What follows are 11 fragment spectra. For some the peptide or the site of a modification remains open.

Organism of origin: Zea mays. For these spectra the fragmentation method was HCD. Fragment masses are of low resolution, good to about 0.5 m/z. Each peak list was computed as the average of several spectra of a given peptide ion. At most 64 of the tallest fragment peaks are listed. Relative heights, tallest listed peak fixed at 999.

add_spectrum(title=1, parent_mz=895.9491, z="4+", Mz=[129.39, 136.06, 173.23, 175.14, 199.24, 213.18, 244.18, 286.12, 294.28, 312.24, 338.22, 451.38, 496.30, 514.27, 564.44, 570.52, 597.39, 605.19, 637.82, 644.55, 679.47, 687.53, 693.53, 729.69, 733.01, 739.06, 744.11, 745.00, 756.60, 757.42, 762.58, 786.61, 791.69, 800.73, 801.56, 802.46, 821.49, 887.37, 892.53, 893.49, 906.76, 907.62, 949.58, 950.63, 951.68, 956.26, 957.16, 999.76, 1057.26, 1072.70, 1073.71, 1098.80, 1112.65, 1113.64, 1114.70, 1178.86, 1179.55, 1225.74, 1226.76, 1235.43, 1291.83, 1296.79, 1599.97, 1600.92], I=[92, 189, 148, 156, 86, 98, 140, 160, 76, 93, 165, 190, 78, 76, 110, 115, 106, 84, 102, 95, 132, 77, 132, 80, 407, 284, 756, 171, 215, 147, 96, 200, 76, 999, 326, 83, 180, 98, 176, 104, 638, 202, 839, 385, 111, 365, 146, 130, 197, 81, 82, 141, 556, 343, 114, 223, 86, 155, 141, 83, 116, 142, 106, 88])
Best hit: PPVPTFPHHEFAEIPDVSDTAALYGAQELLYR, 0.99
Calculated mass: 3579.7674 Da | Explained intensity: 68% | Cleavages seen: 21 of 31
Peak labels: 175.14: y1, 338.22: y2, 451.38: y3, 564.44: y4, 693.53: y5, 821.49: y6, 892.53: y7, 949.58: y8, 1112.65: y9, 1225.74: y10, 1296.79: y11, 294.28: b3, 570.52: b10^2+, 679.47: b12^2+, 744.11: b13^2+, 1599.97: b14, 800.73: b14^2+, 906.76: b16^2+, 956.26: b17^2+, 637.82: b17^3+, 999.76: b18^2+, 1057.26: b19^2+, 739.06: b20^3+, 762.58: b21^3+, 1178.86: b22^2+, 1235.43: b23^2+, 791.69: b14-H2O^2+, 1098.80: b20-H2O^2+, 136.06: Y immonium, 893.49: y7 isotope, 950.63: y8 isotope, 1113.64: y9 isotope, 1226.76: y10 isotope, 1600.92: b14 isotope

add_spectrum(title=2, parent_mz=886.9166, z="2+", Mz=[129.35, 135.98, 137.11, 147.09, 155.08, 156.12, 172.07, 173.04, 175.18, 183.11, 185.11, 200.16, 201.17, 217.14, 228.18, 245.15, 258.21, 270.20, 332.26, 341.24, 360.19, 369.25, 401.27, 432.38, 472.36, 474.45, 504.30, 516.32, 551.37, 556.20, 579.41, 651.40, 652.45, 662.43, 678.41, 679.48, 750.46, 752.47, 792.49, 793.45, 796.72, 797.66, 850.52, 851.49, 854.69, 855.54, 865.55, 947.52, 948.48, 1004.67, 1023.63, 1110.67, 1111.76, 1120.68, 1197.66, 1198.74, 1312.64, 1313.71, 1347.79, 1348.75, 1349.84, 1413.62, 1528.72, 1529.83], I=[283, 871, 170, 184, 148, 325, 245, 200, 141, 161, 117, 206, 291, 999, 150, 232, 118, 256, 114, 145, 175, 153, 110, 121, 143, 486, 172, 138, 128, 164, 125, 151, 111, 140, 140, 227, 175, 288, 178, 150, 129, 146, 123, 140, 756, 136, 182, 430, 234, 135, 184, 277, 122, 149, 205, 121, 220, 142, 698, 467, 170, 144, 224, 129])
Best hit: MIDTDSSGTITFDELK, 0.99
Calculated mass: 1771.8186 Da | Explained intensity: 31% | Cleavages seen: 11 of 15
Peak labels: 147.09: y1, 504.30: y4, 651.40: y5, 752.47: y6, 865.55: y7, 1023.63: y9, 1110.67: y10, 1197.66: y11, 1312.64: y12, 1413.62: y13, 1528.72: y14, 245.15: b2, 360.19: b3, 750.46: b7, 217.14: a2, 332.26: a3, 1111.76: y10 isotope, 1198.74: y11 isotope, 1313.71: y12 isotope, 1529.83: y14 isotope

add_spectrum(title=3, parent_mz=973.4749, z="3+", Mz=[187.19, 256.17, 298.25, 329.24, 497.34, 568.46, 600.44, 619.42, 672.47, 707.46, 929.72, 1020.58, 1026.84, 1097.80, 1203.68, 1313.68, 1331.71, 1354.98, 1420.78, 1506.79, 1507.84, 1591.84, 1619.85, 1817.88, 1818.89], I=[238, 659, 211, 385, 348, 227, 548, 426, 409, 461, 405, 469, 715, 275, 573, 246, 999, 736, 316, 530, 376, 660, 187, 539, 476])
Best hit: LPSGSWPAAPHPTLSGEDVELASAGAGGMR, 0.90
Calculated mass: 2917.4029 Da | Explained intensity: 39% | Cleavages seen: 8 of 29
Peak labels: 619.42: y7, 1506.79: y16, 1619.85: y17, 1817.88: y19, 1026.84: y21^2+, 1097.80: y23^2+, 1354.98: y28^2+, 298.25: b3, 1507.84: y16 isotope, 1818.89: y19 isotope

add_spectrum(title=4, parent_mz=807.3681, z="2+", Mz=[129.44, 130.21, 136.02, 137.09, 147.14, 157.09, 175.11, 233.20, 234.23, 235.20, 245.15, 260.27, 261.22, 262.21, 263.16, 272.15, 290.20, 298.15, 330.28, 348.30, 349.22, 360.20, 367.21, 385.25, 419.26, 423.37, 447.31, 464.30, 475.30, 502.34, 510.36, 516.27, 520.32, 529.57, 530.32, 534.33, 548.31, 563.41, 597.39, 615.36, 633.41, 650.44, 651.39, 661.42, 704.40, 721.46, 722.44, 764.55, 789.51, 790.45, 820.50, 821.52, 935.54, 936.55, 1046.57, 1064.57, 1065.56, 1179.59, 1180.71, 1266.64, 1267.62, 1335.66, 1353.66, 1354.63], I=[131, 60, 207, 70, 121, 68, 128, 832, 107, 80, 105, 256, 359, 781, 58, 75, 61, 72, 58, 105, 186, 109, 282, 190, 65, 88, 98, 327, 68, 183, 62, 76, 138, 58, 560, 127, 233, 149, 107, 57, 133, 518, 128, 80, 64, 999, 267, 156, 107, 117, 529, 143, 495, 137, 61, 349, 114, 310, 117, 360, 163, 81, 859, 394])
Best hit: LFSSDEDVASVSDSR, 0.99
Calculated mass: 1612.7217 Da | Explained intensity: 68% | Cleavages seen: 12 of 14
Peak labels: 175.11: y1, 262.21: y2, 464.30: y4, 563.41: y5, 650.44: y6, 721.46: y7, 820.50: y8, 935.54: y9, 1064.57: y10, 1179.59: y11, 1266.64: y12, 1353.66: y13, 261.22: b2, 348.30: b3, 157.09: y1-H2O, 245.15: y2-NH3, 360.20: y3-NH3, 447.31: y4-NH3, 633.41: y6-NH3, 704.40: y7-NH3, 1046.57: y10-H2O, 1335.66: y13-H2O, 330.28: b3-H2O, 661.42: b6-H2O, 233.20: a2, 722.44: y7 isotope, 821.52: y8 isotope, 936.55: y9 isotope, 1065.56: y10 isotope, 1180.71: y11 isotope, 1267.62: y12 isotope, 1354.63: y13 isotope

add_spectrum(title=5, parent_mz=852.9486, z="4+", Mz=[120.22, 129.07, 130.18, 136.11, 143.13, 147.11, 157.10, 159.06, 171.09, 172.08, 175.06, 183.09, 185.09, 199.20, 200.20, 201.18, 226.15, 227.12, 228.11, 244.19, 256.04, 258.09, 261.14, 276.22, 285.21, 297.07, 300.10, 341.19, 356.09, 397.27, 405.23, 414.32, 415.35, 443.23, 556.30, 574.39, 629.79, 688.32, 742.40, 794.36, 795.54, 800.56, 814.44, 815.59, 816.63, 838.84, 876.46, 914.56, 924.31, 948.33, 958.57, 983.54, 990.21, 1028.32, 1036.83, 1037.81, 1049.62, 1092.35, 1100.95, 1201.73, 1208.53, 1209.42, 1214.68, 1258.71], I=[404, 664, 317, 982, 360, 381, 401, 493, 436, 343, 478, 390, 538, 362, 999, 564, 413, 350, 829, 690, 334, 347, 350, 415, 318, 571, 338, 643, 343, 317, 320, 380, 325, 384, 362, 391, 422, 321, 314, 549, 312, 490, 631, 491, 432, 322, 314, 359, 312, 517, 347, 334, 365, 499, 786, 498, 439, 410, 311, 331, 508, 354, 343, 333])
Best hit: NLIN[+0.9840]LLLENGIEPYVTIFHWDVPQALEEK, 0.65 or NLINLLLEN[+0.9840]GIEPYVTIFHWDVPQALEEK, 0.25
The fragments leave the site open.
Peak labels for the first candidate: 147.11: y1, 276.22: y2, 405.23: y3, 814.44: y7, 1028.32: y9, 1214.68: y10, 1036.83: y17^2+, 1100.95: y18^2+, 228.11: b2, 341.19: b3, 1208.53: b11, 129.07: y1-H2O, 200.20: a2, 120.22: F immonium, 136.11: Y immonium, 159.06: W immonium, 1209.42: b11 isotope

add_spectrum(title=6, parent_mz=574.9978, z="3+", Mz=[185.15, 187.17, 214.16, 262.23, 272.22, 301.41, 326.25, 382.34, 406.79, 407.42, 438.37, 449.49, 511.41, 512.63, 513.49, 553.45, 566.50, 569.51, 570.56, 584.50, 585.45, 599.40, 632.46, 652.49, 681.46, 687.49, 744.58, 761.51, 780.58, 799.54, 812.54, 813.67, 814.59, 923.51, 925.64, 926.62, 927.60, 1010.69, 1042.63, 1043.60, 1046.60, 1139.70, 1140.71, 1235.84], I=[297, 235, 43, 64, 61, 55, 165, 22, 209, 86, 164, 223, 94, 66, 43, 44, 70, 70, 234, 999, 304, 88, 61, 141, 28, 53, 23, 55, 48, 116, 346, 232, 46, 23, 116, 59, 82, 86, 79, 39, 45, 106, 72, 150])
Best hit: PDFKPQVIVDPLINK, 0.99
Calculated mass: 1721.9716 Da | Explained intensity: 49% | Cleavages seen: 5 of 14
Peak labels: 584.50: y5, 1010.69: y9, 1235.84: y11, 812.54: b7, 406.79: b7^2+, 925.64: b8, 1139.70: b10, 570.56: b10^2+, 566.50: y5-H2O, 681.46: y6-H2O, 185.15: a2, 926.62: b8 isotope, 1140.71: b10 isotope

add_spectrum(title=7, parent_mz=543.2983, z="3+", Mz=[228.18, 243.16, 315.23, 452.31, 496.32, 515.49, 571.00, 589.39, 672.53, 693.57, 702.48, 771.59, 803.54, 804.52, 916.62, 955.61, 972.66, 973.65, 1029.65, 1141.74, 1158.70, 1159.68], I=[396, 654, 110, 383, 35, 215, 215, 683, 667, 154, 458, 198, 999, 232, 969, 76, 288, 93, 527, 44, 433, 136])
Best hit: LENLEILTLHYNR, 0.99
Calculated mass: 1626.8730 Da | Explained intensity: 77% | Cleavages seen: 8 of 12
Peak labels: 452.31: y3, 589.39: y4, 702.48: y5, 803.54: y6, 916.62: y7, 1029.65: y8, 515.49: y8^2+, 1158.70: y9, 693.57: y11^2+, 243.16: b2, 1141.74: y9-NH3, 571.00: y9-H2O^2+, 804.52: y6 isotope, 1159.68: y9 isotope

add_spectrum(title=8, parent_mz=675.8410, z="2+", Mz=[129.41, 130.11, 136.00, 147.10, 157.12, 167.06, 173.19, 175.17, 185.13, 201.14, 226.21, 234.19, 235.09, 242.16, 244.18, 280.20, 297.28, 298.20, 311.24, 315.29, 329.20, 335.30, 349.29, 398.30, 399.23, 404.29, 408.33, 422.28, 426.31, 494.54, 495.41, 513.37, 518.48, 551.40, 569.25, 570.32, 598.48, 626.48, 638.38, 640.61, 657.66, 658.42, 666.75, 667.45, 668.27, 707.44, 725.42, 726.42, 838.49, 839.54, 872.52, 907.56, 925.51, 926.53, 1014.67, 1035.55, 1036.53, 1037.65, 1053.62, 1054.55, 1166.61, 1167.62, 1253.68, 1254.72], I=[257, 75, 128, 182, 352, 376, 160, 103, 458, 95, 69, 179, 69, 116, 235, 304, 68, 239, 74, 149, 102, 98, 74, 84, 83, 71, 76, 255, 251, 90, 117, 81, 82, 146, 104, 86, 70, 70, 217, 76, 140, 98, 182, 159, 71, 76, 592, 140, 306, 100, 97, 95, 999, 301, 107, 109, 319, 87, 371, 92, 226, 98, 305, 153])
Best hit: PSLQSLSSESTSK, 0.99
Calculated mass: 1349.6674 Da | Explained intensity: 74% | Cleavages seen: 12 of 12
Peak labels: 147.10: y1, 234.19: y2, 335.30: y3, 422.28: y4, 551.40: y5, 638.38: y6, 725.42: y7, 838.49: y8, 925.51: y9, 1053.62: y10, 1166.61: y11, 1253.68: y12, 185.13: b2, 298.20: b3, 426.31: b4, 513.37: b5, 626.48: b6, 130.11: y1-NH3, 404.29: y4-H2O, 707.44: y7-H2O, 1035.55: y10-H2O, 1036.53: y10-NH3, 518.48: y10-H2O^2+, 167.06: b2-H2O, 280.20: b3-H2O, 408.33: b4-H2O, 495.41: b5-H2O, 157.12: a2, 398.30: a4, 598.48: a6, 666.75: prec-H2O^2+, 726.42: y7 isotope, 839.54: y8 isotope, 926.53: y9 isotope, 1037.65: y10-NH3 isotope, 1054.55: y10 isotope, 1167.62: y11 isotope, 1254.72: y12 isotope

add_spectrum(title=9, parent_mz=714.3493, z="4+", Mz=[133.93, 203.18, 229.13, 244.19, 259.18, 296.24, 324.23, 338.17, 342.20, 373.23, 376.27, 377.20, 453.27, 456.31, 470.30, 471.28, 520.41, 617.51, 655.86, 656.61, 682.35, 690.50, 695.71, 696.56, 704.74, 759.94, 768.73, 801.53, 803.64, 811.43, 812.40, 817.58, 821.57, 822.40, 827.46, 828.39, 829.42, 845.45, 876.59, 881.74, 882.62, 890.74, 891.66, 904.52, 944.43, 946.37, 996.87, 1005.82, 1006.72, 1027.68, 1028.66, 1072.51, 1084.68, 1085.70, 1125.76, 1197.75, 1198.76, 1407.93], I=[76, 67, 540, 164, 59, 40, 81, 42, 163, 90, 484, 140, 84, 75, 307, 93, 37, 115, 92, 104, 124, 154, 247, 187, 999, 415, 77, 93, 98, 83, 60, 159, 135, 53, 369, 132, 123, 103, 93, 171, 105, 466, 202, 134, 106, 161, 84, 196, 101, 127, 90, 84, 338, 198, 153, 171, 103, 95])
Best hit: NNFPDQETEEDQPIIGHSIIHGVHK, 0.99
Calculated mass: 2853.3682 Da | Explained intensity: 60% | Cleavages seen: 12 of 24
Peak labels: 690.50: y6, 803.64: y7, 1027.68: y9, 1084.68: y10, 1197.75: y11, 655.86: y12^2+, 1407.93: y13, 704.74: y13^2+, 470.30: y13^3+, 768.73: y14^2+, 1005.82: y18^2+, 229.13: b2, 376.27: b3, 845.45: b7, 946.37: b8, 695.71: y13-H2O^2+, 881.74: y16-H2O^2+, 456.31: b4-NH3, 827.46: y22^3+ or b7-H2O, 890.74: y16^2+ or y8, 377.20: b3 isotope, 1028.66: y9 isotope, 1085.70: y10 isotope, 1198.76: y11 isotope

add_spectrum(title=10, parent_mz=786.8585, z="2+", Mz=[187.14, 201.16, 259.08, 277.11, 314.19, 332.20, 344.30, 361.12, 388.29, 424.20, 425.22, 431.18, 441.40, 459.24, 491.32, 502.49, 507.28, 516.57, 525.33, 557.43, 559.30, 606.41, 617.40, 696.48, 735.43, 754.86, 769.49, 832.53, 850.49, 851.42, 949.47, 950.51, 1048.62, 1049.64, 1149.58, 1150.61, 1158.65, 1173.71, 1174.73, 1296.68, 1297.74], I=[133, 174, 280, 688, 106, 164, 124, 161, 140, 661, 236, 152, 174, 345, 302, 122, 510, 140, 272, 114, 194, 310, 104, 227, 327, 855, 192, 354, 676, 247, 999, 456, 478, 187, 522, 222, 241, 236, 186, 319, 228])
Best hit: M[+15.9949]EFTVVDEDVSTGK, 0.99
Calculated mass: 1571.7025 Da | Explained intensity: 64% | Cleavages seen: 8 of 13
Peak labels: 491.32: y5, 606.41: y6, 735.43: y7, 850.49: y8, 949.47: y9, 1048.62: y10, 1149.58: y11, 1296.68: y12, 277.11: b2, 424.20: b3, 525.33: b4, 187.14: y2-NH3, 259.08: b2-H2O, 507.28: b4-H2O, 425.22: b3 isotope, 851.42: y8 isotope, 950.51: y9 isotope, 1049.64: y10 isotope, 1150.61: y11 isotope, 1297.74: y12 isotope

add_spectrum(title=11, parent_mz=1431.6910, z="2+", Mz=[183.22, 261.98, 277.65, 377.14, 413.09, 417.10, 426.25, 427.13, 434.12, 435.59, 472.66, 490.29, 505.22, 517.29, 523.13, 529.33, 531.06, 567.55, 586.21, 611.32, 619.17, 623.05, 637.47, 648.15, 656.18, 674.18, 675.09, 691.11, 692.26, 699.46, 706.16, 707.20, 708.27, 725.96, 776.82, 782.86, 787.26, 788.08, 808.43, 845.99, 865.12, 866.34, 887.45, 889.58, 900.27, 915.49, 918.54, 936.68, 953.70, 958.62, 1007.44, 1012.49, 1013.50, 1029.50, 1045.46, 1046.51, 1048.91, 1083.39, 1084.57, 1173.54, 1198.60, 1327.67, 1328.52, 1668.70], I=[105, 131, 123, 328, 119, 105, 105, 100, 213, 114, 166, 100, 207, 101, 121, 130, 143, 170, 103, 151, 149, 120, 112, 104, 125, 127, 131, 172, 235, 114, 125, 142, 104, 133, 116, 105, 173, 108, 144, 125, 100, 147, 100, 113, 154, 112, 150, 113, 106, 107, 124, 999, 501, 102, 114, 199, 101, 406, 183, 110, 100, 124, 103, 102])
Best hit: NM[+15.9949]ATEEILQTAM[+15.9949]AVEDAPPTNLITEK, 0.99
Calculated mass: 2861.3674 Da | Explained intensity: 49% | Cleavages seen: 12 of 25
Peak labels: 377.14: y3, 490.29: y4, 915.49: y8, 1012.49: y9, 1083.39: y10, 1198.60: y11, 1327.67: y12, 261.98: b2, 434.12: b4, 692.26: b6, 918.54: b8, 1046.51: b9, 586.21: y5-NH3, 417.10: b4-NH3, 674.18: b6-H2O, 675.09: b6-NH3, 787.26: b7-H2O, 900.27: b8-H2O, 1029.50: b9-NH3 or y19^2+, 788.08: b7-H2O isotope, 1013.50: y9 isotope, 1084.57: y10 isotope, 1328.52: y12 isotope